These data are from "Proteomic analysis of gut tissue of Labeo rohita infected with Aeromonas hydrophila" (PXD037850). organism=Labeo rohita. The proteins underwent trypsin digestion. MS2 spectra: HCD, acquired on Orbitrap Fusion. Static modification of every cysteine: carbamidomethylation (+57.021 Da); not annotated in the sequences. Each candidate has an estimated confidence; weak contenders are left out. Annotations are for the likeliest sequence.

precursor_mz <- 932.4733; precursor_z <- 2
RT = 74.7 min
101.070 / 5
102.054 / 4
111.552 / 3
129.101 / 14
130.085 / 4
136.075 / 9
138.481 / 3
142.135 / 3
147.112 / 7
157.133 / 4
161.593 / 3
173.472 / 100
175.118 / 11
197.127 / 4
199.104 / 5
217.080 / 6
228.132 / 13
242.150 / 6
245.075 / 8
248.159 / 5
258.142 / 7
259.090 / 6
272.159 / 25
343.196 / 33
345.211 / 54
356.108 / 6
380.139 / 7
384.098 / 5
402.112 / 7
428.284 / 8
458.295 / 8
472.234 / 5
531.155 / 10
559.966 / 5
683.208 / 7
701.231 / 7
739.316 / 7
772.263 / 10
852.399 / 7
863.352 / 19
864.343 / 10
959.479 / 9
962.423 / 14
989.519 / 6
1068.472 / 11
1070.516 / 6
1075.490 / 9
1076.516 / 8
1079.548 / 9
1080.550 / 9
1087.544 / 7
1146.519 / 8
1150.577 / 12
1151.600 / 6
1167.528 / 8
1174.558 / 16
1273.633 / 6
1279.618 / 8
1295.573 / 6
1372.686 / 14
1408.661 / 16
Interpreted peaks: 147.112 y_1; 248.159 y_2; 345.211 y_3; 458.295 y_4; 1079.548 y_9; 1150.577 y_10; 1279.618 y_11; 1408.661 y_12; 272.159 b_3; 343.196 b_4; 129.101 y_1-H2O; 130.085 y_1-NH3; 242.150 internal GLA; 101.070 immonium Q; 102.054 immonium E; 136.075 immonium Y; 1080.550 y_9 13C
Proposed peptides:
  TGLAIEEACYAQVIPTK, good, 90%
PTMs: only the fixed ones; Bond coverage: 10 of 16; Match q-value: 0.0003; From protein: Methylglutaconyl-mitochondrial (ROHU_010417, A0A498LUF6); Species: Labeo rohita; Precursor neutral mass: 1862.932 Da; Order taken from the database: T1-L3, C9-V13
Looks chimeric with: AWHESQISEVQVQVSQNTEALQGAR/3 at m/z 932.46, with 175.118 y_1; 739.316 b_6; 852.399 b_7; 959.479 y_9; 1068.472 b_9; 1087.544 y_10; 1167.528 b_10; 1273.633 y_12